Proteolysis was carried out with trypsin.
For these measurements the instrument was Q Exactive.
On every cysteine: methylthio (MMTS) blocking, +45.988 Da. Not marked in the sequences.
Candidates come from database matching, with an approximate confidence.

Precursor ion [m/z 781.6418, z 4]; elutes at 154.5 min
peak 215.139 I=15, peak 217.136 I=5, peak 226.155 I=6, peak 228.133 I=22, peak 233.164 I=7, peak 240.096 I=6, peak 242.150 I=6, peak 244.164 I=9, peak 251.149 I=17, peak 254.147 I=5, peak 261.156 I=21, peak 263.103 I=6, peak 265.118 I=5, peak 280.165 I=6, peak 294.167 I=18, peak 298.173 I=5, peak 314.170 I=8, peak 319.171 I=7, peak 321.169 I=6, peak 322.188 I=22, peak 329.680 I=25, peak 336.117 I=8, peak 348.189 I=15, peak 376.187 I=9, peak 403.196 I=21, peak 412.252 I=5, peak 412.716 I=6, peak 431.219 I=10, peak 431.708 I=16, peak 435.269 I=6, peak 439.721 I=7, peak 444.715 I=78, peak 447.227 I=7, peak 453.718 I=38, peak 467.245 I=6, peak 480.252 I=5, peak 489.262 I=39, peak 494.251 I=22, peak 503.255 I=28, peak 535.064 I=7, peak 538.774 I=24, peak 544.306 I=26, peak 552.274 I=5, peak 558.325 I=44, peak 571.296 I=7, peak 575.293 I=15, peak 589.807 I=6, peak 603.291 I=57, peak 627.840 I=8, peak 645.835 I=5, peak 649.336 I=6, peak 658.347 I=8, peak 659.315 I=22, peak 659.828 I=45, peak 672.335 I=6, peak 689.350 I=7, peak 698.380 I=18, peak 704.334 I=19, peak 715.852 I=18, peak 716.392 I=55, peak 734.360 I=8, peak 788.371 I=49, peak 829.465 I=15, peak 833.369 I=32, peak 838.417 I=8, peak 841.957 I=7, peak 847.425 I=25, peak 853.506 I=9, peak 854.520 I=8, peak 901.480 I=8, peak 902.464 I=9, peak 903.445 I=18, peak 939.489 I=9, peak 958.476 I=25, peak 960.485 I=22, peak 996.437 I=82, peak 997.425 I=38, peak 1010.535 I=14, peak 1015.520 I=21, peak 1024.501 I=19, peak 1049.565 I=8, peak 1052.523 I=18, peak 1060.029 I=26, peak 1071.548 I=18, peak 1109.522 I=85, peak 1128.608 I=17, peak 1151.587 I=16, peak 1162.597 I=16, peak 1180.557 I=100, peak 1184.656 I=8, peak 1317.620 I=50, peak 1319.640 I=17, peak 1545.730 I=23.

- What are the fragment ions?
  1180.557 y10, 1109.522 y9, 996.437 y8, 444.715 b7-18(2+), 603.291 b10(2+), 1317.620 y11, 788.371 b6-17, 659.828 b11(2+), 453.718 b7(2+), 833.369 y7, 503.255 b8(2+), 1060.029 y18(2+), 544.306 b4, 847.425 b14(2+), 329.680 b5(2+), 538.774 b9(2+), 1545.730 y13, 659.315 y11(2+), 494.251 b8-18(2+), 322.188 internal IHA, 228.133 internal LN, 1015.520 y17-18(2+), 403.196 b6(2+), 704.334 y6, 1024.501 y17(2+), 294.167 b2, 715.852 y12(2+), 903.445 y15(2+), 251.149 internal HL, 1151.587 y20-17(2+), 348.189 internal AIY, 575.293 y5, 431.219 b3, 376.187 internal FLD, 314.170 internal AEL, 838.417 b14-18(2+), 658.347 b5, 447.227 y4, 319.171 y3, 435.269 internal IHAI, 672.335 b17(3+), 321.169 b5-17(2+)

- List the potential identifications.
  HRHLNM[Oxidation]TVAELFLDIHAIYEEQQGSR
Reliability: 0.99
Next best: none